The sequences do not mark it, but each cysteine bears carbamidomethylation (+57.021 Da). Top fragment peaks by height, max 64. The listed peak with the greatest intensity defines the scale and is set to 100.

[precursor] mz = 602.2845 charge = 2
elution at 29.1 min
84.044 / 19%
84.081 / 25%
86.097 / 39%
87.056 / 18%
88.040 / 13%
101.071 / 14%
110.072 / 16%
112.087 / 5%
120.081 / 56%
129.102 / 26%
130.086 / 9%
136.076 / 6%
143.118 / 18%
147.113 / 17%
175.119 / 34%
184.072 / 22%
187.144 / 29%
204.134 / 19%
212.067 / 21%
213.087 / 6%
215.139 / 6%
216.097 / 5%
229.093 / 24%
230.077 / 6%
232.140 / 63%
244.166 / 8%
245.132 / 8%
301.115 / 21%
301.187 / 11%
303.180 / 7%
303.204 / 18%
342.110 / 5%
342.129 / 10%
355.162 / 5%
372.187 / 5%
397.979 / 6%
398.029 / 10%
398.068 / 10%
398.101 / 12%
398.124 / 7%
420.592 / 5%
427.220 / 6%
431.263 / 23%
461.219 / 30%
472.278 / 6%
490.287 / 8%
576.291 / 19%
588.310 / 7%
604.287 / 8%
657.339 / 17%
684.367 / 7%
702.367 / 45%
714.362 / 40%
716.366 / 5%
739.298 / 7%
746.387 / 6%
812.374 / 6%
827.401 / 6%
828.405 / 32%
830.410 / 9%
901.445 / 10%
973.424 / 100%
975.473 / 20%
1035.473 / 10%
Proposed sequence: NNFNGPVCGPK
Posterior probability: 99%
Alternative assignments: none found
Formula: C51H78N16O16S
Error: +3.5 ppm
Share of listed intensity explained: 32%
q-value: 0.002
Observed mass: 1202.554 Da
Peak labels:
* 147.113 = y1
* 244.166 = y2
* 301.187 = y3
* 461.219 = y4
* 657.339 = y6
* 714.362 = y7
* 828.405 = y8
* 975.473 = y9
* 229.093 = b2
* 129.102 = y1-H2O
* 130.086 = y1-NH3
* 212.067 = b2-NH3
* 87.056 = a1
* 84.081 = imm K-NH3
* 120.081 = imm F

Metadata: Taxonomy: Schistosoma mansoni. Experimental condition: material: esophageal fragment; time: adult, 45 days after mouse infection. The digesting enzyme was trypsin.